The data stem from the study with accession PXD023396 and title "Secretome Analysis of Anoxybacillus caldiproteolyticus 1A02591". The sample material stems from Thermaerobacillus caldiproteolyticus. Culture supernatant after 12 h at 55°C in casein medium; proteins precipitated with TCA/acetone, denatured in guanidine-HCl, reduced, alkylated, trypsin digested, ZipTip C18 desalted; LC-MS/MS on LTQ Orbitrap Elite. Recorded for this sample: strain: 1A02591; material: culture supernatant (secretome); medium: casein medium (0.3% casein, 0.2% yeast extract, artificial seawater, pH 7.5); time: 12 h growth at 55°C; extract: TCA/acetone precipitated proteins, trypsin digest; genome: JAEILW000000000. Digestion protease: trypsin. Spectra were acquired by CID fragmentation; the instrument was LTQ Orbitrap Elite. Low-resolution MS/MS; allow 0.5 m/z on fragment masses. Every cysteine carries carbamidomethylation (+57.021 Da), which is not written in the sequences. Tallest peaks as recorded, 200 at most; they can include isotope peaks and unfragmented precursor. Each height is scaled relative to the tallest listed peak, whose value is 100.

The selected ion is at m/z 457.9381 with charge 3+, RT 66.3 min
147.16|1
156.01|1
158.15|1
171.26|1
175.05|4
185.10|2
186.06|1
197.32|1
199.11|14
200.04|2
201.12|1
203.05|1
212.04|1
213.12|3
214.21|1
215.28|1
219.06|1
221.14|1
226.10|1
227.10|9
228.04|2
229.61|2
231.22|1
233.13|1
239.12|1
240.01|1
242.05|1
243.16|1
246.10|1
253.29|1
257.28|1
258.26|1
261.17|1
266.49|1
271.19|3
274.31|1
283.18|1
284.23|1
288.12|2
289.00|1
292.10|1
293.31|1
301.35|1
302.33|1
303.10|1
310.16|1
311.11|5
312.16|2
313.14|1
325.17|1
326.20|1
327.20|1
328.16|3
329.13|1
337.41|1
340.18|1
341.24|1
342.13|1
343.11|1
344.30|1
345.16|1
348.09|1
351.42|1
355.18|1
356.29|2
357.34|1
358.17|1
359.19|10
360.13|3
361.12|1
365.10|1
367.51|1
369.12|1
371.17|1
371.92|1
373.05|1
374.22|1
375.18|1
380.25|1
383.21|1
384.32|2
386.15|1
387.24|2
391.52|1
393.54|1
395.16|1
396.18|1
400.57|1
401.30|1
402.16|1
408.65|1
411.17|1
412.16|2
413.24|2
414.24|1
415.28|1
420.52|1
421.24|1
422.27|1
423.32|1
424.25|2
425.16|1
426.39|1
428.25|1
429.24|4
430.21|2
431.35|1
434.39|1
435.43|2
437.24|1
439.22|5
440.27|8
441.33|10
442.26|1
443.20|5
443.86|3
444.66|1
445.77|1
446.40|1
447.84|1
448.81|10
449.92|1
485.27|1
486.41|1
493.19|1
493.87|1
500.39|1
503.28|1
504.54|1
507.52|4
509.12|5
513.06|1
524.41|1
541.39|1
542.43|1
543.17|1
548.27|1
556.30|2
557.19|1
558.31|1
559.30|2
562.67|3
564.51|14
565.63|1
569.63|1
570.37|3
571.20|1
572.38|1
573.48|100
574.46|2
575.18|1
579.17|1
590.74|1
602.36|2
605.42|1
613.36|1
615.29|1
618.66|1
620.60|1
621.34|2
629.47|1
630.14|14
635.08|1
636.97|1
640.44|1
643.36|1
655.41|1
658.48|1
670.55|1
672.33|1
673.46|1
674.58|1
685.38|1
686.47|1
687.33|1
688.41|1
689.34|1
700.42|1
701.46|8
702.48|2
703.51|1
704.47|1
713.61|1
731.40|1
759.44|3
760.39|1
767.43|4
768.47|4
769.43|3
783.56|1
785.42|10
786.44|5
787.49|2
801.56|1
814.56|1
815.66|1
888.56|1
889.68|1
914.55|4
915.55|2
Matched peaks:
y1	175.05
y2	288.12
y3	359.19
y4++	229.61
y7	759.44
y10++	573.48
y11++	630.14
b2	227.10
b7	767.43
b8	914.55
y2-NH3	271.19
y4-H2O	440.27
y4-NH3	441.33
y10-H2O++	564.51
b8-H2O++	448.81
a2	199.11
a3	328.16
y3 isotope	360.13
y4-NH3 isotope	442.26
y7 isotope	760.39
b8 isotope	915.55
Ranked matches:
1. LIEKEPGFVAIR, probability 99%
Calculated mass: 1370.7922 Da
Precursor mass error: +0.2 ppm
Bond coverage: 8 of 11
Protein's organism: Thermaerobacillus caldiproteolyticus